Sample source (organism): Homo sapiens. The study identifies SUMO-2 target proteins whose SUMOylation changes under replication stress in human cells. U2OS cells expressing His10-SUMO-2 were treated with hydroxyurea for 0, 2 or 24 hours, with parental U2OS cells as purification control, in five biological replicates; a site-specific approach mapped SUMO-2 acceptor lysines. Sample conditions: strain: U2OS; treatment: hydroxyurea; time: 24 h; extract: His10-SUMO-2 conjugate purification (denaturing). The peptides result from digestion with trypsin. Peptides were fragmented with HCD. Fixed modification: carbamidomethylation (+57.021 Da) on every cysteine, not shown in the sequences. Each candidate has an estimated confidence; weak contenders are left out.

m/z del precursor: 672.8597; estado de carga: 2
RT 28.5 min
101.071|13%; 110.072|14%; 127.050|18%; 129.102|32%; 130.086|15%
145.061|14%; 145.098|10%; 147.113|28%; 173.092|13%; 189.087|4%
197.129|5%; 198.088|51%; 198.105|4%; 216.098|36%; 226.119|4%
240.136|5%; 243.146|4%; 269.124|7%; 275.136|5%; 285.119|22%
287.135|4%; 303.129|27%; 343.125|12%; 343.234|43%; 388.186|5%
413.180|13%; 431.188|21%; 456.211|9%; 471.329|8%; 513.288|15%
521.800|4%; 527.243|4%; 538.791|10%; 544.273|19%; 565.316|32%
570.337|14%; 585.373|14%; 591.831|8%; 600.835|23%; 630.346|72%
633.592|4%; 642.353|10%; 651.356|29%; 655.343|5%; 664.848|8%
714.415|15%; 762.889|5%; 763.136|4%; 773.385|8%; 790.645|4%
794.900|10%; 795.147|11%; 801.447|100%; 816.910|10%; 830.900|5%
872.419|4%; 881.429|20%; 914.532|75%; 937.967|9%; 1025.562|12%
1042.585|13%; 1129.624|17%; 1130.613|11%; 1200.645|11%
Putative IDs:
1. (carb)-TASQLSENKPVK (prob. 99%)
Chemical formula: C56H97N17O21 | Calculated mass: 1343.7045 Da | Mass error: +0.3 ppm | Cleavages seen: 10 of 11 | Protein: NK-tumor recognition protein (NKTR, P30414) | Protein positions: 570-581 | Taxon: Homo sapiens
Matched peaks:
m/z 147.113: y(1)
m/z 343.234: y(3)
m/z 471.329: y(4)
m/z 585.373: y(5)
m/z 714.415: y(6)
m/z 801.447: y(7)
m/z 914.532: y(8)
m/z 1042.585: y(9)
m/z 521.800: y(9)²⁺
m/z 1129.624: y(10)
m/z 565.316: y(10)²⁺
m/z 600.835: y(11)²⁺
m/z 145.061: b(1)
m/z 216.098: b(2)
m/z 303.129: b(3)
m/z 431.188: b(4)
m/z 544.273: b(5)
m/z 129.102: y(1)-H2O
m/z 130.086: y(1)-NH3
m/z 1025.562: y(9)-NH3
m/z 513.288: y(9)-NH3²⁺
m/z 591.831: y(11)-H2O²⁺
m/z 198.088: b(2)-H2O
m/z 285.119: b(3)-H2O
m/z 413.180: b(4)-H2O
m/z 527.243: b(5)-NH3
m/z 275.136: a(3)
m/z 197.129: int. PV
m/z 243.146: int. NK
m/z 269.124: int. ASQ-H2O
m/z 287.135: int. ASQ
m/z 101.071: imm. Q